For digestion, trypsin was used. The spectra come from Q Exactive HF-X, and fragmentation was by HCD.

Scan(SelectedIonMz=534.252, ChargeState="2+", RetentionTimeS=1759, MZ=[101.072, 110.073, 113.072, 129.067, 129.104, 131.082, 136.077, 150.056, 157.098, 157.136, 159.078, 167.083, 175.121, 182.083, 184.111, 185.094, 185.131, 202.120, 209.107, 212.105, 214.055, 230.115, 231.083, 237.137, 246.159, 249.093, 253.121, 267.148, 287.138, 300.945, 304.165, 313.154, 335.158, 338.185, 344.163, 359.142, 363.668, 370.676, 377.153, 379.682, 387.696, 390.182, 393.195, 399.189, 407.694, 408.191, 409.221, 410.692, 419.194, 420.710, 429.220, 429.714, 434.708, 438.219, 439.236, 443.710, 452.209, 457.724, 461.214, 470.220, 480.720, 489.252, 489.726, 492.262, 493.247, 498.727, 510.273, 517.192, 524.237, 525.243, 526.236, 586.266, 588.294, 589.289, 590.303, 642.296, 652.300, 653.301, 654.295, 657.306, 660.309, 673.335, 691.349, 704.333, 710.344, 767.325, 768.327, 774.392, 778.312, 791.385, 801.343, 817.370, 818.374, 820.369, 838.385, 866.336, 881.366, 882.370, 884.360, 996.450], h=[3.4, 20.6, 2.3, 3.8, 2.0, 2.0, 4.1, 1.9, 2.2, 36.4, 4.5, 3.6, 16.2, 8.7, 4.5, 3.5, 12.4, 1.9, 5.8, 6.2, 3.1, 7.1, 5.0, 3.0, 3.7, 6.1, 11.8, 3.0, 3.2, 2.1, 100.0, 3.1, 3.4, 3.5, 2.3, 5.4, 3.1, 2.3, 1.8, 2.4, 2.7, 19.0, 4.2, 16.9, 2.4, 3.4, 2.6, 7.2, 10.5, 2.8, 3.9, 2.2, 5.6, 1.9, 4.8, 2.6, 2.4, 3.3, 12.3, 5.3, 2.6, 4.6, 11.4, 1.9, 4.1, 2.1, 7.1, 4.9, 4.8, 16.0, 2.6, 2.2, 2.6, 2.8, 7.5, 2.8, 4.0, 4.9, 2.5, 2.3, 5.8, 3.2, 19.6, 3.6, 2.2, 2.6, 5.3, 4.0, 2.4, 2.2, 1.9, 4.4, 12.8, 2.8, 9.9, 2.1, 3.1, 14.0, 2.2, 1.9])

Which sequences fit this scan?
AGTM[+15.9949]TTVHAY
Certainty: high, 99%
Other possibilities: none found

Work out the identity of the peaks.
y(1) +Y	182.083
y(2) +A	253.121
y(3) +H	390.182
y(4) +V	489.252
y(5) +T	590.303
y(6) +T	691.349
y(7) +M[+15.9949]	838.385
y(8)++ +T	470.220
y(9) +G	996.450
y(9)++	498.727
b(2) +AG	129.067
b(3) +T	230.115
b(4) +M[+15.9949]	377.153
b(8)++	408.191
b(9)++ +A	443.710
y(6)-H2O	673.335
y(7)-H2O	820.369
y(7)-H2O++	410.692
y(8)-CH4SO++	438.219
y(8)-H2O++	461.214
y(9)-H2O++	489.726
b(3)-H2O	212.105
b(4)-CH4SO	313.154
b(4)-H2O	359.142
b(7)-H2O	660.309
b(8)-H2O++	399.189
b(9)-H2O++	434.708
a(2)	101.072
a(3)	202.120
prec-H2O++	525.243
int. TVH	338.185
int. TVHA	409.221
int. TTVH	439.236
immonium H	110.073
immonium Y	136.077

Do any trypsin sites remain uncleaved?
Missed sites: 0.

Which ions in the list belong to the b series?
b2, b3, b4, b8 and b9.

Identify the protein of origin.
Glyceraldehyde-3-phosphate dehydrogenase (gap, A0AB35FY40, Leuconostoc gelidum), residues 175 to 184; it is shared, with other genes numbering 1.

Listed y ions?
y1, y2, y3, y4, y5, y6, y7, y8 and y9.